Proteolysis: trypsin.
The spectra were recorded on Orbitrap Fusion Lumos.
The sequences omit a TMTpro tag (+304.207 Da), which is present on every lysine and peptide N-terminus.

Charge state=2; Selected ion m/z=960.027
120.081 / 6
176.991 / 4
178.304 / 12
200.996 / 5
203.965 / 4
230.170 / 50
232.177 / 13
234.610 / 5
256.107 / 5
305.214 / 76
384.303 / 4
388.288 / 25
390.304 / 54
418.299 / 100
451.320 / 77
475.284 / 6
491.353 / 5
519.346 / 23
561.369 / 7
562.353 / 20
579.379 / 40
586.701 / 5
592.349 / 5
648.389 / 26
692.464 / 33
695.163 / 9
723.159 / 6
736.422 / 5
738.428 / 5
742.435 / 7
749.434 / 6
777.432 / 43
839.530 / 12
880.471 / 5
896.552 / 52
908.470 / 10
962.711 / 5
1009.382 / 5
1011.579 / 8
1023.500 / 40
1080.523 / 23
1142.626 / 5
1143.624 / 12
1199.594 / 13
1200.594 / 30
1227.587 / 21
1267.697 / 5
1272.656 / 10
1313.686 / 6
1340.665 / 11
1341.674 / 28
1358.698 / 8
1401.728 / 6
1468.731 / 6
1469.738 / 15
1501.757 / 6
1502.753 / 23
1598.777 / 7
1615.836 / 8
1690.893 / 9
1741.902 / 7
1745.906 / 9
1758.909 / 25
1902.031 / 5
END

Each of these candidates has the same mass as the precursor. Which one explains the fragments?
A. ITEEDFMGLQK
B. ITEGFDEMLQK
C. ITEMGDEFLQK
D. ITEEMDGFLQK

ITEEMDGFLQK, option D. Count of matched b and y ions: 12 for A, 10 for B, 12 for C and 18 for D.

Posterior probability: 99%
Fragment annotation: 418.299 b1; 451.320 y1; 305.214 whole tag; 390.304 a1; 896.552 y5; 777.432 b4; 1023.500 b6; 579.379 y2; 692.464 y3; 648.389 b3; 1080.523 b7; 519.346 b2; 1227.587 b8; 562.353 y2-NH3; 1199.594 a8; 839.530 y4; 1340.665 b9; 908.470 b5; 1011.579 y6; 561.369 y2-H2O; 1468.731 b10; 749.434 a4; 1501.757 y10; 120.081 imm(F); 1142.626 y7; 491.353 a2; 880.471 a5